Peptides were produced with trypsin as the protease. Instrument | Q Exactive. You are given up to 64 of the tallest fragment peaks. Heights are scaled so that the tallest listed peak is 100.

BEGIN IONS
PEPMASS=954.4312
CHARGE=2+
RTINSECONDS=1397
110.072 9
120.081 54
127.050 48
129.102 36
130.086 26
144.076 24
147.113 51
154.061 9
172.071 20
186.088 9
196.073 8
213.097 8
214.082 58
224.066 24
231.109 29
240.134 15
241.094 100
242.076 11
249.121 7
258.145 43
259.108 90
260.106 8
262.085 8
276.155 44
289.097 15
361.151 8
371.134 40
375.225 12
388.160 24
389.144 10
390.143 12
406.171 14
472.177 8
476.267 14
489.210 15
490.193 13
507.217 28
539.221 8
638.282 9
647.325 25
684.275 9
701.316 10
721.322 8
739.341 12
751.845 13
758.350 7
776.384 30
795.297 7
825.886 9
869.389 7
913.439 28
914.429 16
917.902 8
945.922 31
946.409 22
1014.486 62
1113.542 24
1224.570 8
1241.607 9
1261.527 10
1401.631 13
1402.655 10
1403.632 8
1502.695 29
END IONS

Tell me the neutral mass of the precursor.
By the relation M = (m/z − 1.00728) × 2, M is 1906.848 Da.

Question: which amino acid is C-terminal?
Lysine [K].

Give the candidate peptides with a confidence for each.
[+57.0215]-NSFTC[+57.0215]QVTHEGNTVEK (fairly high)

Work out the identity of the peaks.
110.07 Imm-H, 120.08 Imm-F, 129.10 y1-H2O, 130.09 y1-NH3, 144.08 a1, 147.11 y1, 172.07 b1, 231.11 a2, 241.09 b2-H2O, 242.08 b2-NH3, 249.12 int(FT), 258.15 y2-H2O, 259.11 b2, 262.09 int(TC[+57.0215]), 276.16 y2, 289.10 int(C[+57.0215]Q), 375.23 y3, 388.16 b3-H2O, 389.14 b3-NH3, 390.14 int(TC[+57.0215]Q), 406.17 b3, 476.27 y4, 489.21 b4-H2O, 490.19 b4-NH3, 507.22 b4, 647.33 y6, 701.32 y12++, 751.85 y13++, 776.38 y7, 795.30 b6, 913.44 y8, 945.92 parent-NH3++, 1014.49 y9, 1113.54 y10, 1224.57 y11-NH3, 1241.61 y11, 1261.53 b10, 1401.63 y12, 1502.70 y13